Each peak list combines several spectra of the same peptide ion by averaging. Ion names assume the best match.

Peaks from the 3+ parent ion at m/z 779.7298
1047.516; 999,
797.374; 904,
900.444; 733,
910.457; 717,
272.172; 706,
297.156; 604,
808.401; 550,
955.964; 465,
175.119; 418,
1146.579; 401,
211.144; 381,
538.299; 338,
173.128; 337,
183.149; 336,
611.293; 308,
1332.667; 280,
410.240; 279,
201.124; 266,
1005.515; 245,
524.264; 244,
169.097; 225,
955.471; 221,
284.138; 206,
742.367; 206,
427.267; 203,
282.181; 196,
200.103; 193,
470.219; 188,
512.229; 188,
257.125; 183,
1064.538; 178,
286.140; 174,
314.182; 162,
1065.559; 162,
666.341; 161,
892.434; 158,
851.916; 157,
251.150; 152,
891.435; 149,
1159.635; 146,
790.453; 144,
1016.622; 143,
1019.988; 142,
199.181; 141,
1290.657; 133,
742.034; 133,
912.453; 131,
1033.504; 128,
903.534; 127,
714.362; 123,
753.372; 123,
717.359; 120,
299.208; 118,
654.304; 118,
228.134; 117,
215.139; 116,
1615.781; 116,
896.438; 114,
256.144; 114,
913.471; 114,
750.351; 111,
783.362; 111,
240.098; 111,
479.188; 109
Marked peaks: {"y1": 175.119, "y3": 512.229, "y4": 611.293, "y5": 797.374, "y6": 910.457, "y7": 1047.516, "y7 2+": 524.264, "y8": 1146.579, "y9": 1332.667, "y11": 1615.781, "y11 2+": 808.401, "y12 2+": 851.916, "y13 2+": 900.444, "y17 3+": 742.034, "b2": 211.144, "b3": 282.181, "b4": 410.240, "b5": 538.299, "b9": 1005.515, "b11": 1290.657, "b12 2+": 714.362, "b15 2+": 913.471, "y13-H2O 2+": 891.435, "y14-H2O 2+": 955.471, "y14-NH3 2+": 955.964, "y15-NH3 2+": 1019.988, "a2": 183.149, "int. PA": 169.097, "int. AQ": 200.103, "int. HL": 251.150, "int. PW-CO": 256.144, "int. QQ": 257.125, "int. PW": 284.138, "int. PAQ": 297.156, "int. PWW": 470.219, "int. PSPWW": 654.304, "int. PSPWWV": 753.372, "y17 3+ isotope": 742.367}
ID: LPAQQPSPWWVHLWVC(+71.04)YR
Estimated confidence: firm
Molecular formula: C113H157N29O24S
Explained intensity: 72%
Protein: Magnesium-transporting ATPase, P-type 1 (mgtA, P0ABB8)
Organism: Escherichia coli

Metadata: Material from Escherichia coli was analysed. Fragmentation mode: HCD.